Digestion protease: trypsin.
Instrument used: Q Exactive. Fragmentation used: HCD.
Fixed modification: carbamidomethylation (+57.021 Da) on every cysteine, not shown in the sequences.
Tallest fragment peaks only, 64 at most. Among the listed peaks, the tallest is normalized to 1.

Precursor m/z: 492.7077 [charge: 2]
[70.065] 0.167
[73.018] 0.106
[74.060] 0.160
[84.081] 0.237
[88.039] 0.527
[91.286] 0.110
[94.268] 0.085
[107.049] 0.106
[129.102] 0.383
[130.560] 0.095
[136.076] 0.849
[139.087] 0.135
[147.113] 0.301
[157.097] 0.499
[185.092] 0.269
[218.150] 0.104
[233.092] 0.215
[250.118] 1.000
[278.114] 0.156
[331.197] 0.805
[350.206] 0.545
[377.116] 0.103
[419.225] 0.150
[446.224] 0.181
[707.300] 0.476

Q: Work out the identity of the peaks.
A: imm P (70.065) | imm T (74.060) | imm K-NH3 (84.081) | imm D (88.039) | y1-H2O (129.102) | imm Y (136.076) | y1 (147.113) | int(PS-CO) (157.097) | int(PS) (185.092) | a2 (250.118) | b2 (278.114) | y3 (331.197) | y4 (446.224) | y6 (707.300)

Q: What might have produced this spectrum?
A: NYTCDPSK
Assignment confidence: 0.99

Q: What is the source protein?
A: Subtilisin-like protease SBT1.7 (SBT1.7, O65351, Arabidopsis thaliana), residues 644 to 651; it is shared, with other genes numbering 4.

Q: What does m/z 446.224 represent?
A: It is y4 at m/z 446.224: the last 4 residues (DPSK), charge 1+.